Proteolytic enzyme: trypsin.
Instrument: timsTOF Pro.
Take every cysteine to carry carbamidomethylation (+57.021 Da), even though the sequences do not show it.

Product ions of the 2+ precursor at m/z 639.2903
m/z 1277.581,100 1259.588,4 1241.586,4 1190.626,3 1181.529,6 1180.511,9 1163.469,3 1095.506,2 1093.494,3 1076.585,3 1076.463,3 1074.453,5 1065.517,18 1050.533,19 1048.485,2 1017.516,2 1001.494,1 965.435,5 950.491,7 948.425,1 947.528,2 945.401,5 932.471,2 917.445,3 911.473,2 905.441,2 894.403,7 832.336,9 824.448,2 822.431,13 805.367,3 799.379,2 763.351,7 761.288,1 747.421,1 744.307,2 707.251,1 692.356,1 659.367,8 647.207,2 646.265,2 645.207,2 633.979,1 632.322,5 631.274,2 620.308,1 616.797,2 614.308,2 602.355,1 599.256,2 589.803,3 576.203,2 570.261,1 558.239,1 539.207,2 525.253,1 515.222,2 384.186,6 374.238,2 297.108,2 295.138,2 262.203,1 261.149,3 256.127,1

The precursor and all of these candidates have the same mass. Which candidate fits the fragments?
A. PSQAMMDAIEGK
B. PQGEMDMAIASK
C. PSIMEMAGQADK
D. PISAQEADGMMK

Answer: A, PSQAMMDAIEGK. The b and y ion matches total 13 for A, 1 for B, 3 for C and 1 for D.

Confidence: 99%
Fragment annotation: p 1277.581, b8 832.336, y11 1180.511, y8 894.403, y7 763.351, b4 384.186, b10 1074.453, y9 965.435, b9 945.401, y6 632.322, y10-NH3 1076.463, y10 1093.494, b5 515.222, b3-H2O 295.138, b6 646.265, y6-H2O 614.308, b7 761.288, y9-NH3 948.425